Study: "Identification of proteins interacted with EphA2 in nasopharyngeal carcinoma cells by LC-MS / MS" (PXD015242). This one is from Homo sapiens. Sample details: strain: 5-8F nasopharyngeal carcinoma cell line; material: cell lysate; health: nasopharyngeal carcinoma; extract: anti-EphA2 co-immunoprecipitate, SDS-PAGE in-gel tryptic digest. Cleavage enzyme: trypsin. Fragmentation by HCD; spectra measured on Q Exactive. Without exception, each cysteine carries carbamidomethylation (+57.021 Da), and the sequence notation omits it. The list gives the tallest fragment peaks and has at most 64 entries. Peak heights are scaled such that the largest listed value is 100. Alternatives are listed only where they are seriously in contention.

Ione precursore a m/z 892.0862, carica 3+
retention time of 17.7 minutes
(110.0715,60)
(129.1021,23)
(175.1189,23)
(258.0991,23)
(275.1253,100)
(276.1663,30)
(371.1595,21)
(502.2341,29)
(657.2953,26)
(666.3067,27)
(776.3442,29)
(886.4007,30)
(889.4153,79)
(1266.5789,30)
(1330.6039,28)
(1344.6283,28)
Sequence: HHNQSTAINLNNPESQSM[+15.9949]HLETR
ID confidence: 0.90
Modifications: oxidation on M18 | Chemical formula: C108H172N38O40S | Calculated monoisotopic mass: 2673.2314 Da | Mass error: +2.0 ppm | Explained intensity: 82% | Bond coverage: 7 of 22 | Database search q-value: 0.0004 | From protein: Eukaryotic translation initiation factor 3 subunit A (EIF3A, Q14152) | Location: 211-233 | Measured neutral mass: 2673.237 Da | Order not shown by the fragments: N3-A7, L10-N12, P13-E21
Labelled peaks: 175.12 y1, 276.17 y2, 1330.60 y11, 275.13 b2, 776.34 b7, 889.42 b8, 502.23 b9(2+), 1344.63 b12, 657.30 y11-17(2+), 371.16 b3-18, 886.40 precursor-17(3+), 110.07 immonium H